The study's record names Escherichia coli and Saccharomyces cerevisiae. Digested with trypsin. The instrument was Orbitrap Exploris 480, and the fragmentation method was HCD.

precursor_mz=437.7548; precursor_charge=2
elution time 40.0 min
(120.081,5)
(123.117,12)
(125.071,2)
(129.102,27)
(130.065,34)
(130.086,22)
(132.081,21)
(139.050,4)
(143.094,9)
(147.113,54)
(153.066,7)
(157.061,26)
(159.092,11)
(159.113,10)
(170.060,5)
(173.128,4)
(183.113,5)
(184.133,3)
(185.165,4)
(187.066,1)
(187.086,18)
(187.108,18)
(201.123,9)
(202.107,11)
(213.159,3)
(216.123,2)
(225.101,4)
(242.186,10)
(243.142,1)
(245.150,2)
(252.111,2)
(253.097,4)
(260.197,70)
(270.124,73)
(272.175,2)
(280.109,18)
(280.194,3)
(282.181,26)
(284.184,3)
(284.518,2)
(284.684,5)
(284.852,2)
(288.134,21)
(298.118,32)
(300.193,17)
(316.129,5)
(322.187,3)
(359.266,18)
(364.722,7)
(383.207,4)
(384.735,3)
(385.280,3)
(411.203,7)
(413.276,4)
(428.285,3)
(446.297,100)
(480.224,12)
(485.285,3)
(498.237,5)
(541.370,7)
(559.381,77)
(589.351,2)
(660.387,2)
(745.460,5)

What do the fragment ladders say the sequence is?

Since the precursor at m/z 437.7548 has charge 2+, its neutral mass is 873.495 Da.

y ions read from the C-terminal end; the starting point is water plus a proton (19.018):
y1 147.113: +128.095 = K
y2 260.197: +113.084 = L/I
y3 359.266: +99.069 = V
y4 446.297: +87.031 = S
y5 559.381: +113.084 = L/I
y6 745.460: +186.079 = W
Beyond the last y ion, up to the whole peptide (MH+): 129.04 = E

Peptide matched to the spectrum: EWLSVLK, computed mass 873.496 Da. Note that the steps do not separate L from I.

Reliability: 0.99
Fragment matches:
- 129.10: y(1)-18
- 130.09: y(1)-17
- 147.11: y(1)
- 159.09: imm W
- 159.11: int(SV-28)
- 173.13: int(LS-28)
- 183.11: int(LS-18)
- 185.17: int(VL-28)
- 187.11: int(SV)
- 201.12: int(LS)
- 213.16: int(VL)
- 242.19: y(2)-18
- 260.20: y(2)
- 280.19: y(5)^2
- 282.18: int(LSV-18)
- 288.13: a(2)
- 298.12: b(2)-18
- 300.19: int(LSV)
- 316.13: b(2)
- 359.27: y(3)
- 364.72: y(6)-17^2
- 411.20: b(3)-18
- 413.28: int(LSVL)
- 428.29: y(4)-18
- 446.30: y(4)
- 498.24: b(4)-18
- 541.37: y(5)-18
- 559.38: y(5)
- 745.46: y(6)